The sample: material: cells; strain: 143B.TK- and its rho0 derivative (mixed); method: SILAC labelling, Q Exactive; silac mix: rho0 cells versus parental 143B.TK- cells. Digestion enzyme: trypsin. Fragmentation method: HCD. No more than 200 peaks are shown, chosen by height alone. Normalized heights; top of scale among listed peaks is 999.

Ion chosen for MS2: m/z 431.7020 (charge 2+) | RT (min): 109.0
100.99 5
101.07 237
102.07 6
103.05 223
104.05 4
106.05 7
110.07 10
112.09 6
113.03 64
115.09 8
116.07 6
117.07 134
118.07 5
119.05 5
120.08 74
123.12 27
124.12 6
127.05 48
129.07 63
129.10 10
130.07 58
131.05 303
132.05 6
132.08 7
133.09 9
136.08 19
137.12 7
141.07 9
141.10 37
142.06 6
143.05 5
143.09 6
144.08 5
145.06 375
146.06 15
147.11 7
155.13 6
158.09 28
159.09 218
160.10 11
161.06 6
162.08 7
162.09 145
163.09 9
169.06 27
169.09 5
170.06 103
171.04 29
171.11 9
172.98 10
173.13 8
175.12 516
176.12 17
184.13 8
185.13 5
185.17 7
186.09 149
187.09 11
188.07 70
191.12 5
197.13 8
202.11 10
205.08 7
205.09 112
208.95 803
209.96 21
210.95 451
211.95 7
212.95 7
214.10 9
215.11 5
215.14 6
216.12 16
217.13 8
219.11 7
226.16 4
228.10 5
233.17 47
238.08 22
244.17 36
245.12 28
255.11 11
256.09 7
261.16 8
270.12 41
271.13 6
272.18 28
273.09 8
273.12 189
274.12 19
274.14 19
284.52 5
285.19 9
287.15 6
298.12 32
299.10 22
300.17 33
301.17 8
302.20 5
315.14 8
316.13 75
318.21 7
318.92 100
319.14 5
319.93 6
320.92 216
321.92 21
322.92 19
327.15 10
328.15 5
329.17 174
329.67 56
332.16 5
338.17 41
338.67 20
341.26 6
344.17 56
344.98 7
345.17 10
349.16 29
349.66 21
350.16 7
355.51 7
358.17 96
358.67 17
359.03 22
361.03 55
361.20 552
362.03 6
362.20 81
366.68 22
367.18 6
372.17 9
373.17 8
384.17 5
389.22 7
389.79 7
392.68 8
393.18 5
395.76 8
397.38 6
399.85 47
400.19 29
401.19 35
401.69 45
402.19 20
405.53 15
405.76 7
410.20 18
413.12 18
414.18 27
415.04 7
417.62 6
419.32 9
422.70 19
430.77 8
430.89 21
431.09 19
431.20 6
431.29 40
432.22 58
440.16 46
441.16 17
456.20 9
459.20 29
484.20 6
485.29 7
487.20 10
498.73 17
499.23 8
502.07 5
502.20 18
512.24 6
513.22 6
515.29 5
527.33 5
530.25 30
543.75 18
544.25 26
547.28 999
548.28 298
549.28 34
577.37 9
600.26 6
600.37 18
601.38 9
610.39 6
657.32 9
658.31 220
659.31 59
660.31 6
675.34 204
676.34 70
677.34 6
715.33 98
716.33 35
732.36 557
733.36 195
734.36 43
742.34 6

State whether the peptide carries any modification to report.
Yes. Reportable: carbamylation on the N-terminus.

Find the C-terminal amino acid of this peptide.
Residue: arginine (R).

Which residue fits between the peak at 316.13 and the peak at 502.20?
Difference 186.07, in line with tryptophan (W) (residue mass 186.08).

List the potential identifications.
[Carbamyl]-SGQWWR, firm, 98%

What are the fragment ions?
101.07: imm. Q | 102.07: imm. Q isotope | 103.05: a1 | 104.05: a1 isotope | 112.09: imm. R-NH3 | 131.05: b1 | 132.05: b1 isotope | 158.09: y1-NH3 | 159.09: imm. W | 160.10: imm. W isotope | 170.06: b2-H2O | 175.12: y1 | 176.12: y1 isotope | 186.09: GQ internal | 188.07: b2 | 287.15: QW-CO internal | 299.10: b3-NH3 | 315.14: QW internal | 316.13: b3 | 338.17: y4++ | 338.67: y4++ isotope | 344.17: y2-NH3 | 345.17: WW-CO internal | 358.17: y5-NH3++ | 358.67: y5-NH3++ isotope | 361.20: y2 | 362.20: y2 isotope | 366.68: y5++ | 367.18: y5++ isotope | 372.17: GQW internal | 373.17: WW internal | 422.70: p-H2O++ | 484.20: b4-H2O | 502.20: b4 | 530.25: y3-NH3 | 547.28: y3 | 548.28: y3 isotope | 549.28: y3 2nd isotope | 657.32: y4-H2O | 658.31: y4-NH3 | 659.31: y4-NH3 isotope | 660.31: y4-NH3 2nd isotope | 675.34: y4 | 676.34: y4 isotope | 677.34: y4 2nd isotope | 715.33: y5-NH3 | 716.33: y5-NH3 isotope | 732.36: y5 | 733.36: y5 isotope | 734.36: y5 2nd isotope